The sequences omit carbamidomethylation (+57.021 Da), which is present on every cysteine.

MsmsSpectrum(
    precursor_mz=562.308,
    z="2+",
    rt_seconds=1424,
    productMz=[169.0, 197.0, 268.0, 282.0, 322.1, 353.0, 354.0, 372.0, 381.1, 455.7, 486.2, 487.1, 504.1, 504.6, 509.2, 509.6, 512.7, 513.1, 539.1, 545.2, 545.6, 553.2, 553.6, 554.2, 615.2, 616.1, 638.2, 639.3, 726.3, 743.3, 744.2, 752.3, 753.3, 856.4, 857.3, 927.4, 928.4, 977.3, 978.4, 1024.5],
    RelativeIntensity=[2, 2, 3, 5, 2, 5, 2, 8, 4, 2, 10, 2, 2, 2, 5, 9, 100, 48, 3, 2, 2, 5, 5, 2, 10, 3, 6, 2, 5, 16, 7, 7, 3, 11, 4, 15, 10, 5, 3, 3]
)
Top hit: VPALQENPQK - very strong
Mods: none | Elemental formula: C49H82N14O16 | Calculated monoisotopic mass: 1122.6033 Da | Bonds covered: 8 of 9 | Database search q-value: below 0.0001 | Protein: Small ribosomal subunit protein uS12 (rpsL, B5ZYT0) | Residues: 21-30
Peak identities:
  169.0 a2
  197.0 b2
  268.0 b3
  372.0 y3
  381.1 b4
  486.2 y4
  487.1 y4 M+1
  509.2 b5
  512.7 y9²⁺
  553.2 precursor-H2O²⁺
  615.2 y5
  616.1 y5 M+1
  638.2 b6
  639.3 b6 M+1
  726.3 y6-NH3
  743.3 y6
  744.2 y6 M+1
  752.3 b7
  753.3 b7 M+1
  856.4 y7
  857.3 y7 M+1
  927.4 y8
  928.4 y8 M+1
  977.3 b9
  978.4 b9 M+1
  1024.5 y9

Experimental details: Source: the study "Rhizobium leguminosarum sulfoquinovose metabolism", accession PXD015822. In terms of species, the sample is from Rhizobium cf. leguminosarum. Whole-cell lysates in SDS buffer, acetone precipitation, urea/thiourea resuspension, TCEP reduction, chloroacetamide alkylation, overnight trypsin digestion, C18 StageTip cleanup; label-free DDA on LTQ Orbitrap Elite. The sample was digested using trypsin. Spectra were recorded on LTQ Orbitrap Elite using CID fragmentation. Fragment tolerance: 0.5 m/z.